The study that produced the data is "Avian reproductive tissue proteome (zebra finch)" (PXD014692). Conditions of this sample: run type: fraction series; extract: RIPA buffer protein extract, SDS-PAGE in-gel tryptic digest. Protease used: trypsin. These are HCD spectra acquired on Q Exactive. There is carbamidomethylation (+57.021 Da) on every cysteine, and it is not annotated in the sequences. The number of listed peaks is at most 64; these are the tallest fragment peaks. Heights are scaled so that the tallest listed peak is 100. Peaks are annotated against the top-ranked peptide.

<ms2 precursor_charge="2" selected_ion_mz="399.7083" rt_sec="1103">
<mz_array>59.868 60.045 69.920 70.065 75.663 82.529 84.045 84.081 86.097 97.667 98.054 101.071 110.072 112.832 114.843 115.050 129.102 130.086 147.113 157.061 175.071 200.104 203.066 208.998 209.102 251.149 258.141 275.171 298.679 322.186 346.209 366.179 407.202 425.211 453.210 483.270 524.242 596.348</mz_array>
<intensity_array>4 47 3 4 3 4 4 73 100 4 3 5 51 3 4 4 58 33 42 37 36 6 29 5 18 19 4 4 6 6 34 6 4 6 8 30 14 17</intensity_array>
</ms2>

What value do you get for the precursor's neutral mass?
Evaluating 2 × (m/z − 1.00728) gives 797.402 Da.

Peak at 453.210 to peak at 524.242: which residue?
gap=71.032; residue=alanine (A); residue mass=71.037

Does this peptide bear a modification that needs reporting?
No.

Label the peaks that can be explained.
60.045 -> a1, 84.045 -> imm Q-NH3, 84.081 -> imm K-NH3, 86.097 -> imm L/I, 101.071 -> imm Q, 110.072 -> imm H, 129.102 -> y1-H2O, 130.086 -> y1-NH3, 147.113 -> y1, 175.071 -> a2, 200.104 -> int(AQ), 203.066 -> b2, 209.102 -> int(HA), 251.149 -> int(LH), 258.141 -> y2-NH3, 275.171 -> y2, 298.679 -> y5++, 322.186 -> int(LHA), 346.209 -> y3, 366.179 -> int(DLH), 425.211 -> a4, 453.210 -> b4, 483.270 -> y4, 524.242 -> b5, 596.348 -> y5

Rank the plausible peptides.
{"SDLHAQK": "98%"}

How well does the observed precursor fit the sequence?
Theoretical m/z = 399.7089, thus error = -1.4 ppm.

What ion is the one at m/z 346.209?
The annotation at m/z 346.209 is y3, which stands for the last 3 residues (AQK), charge 1+.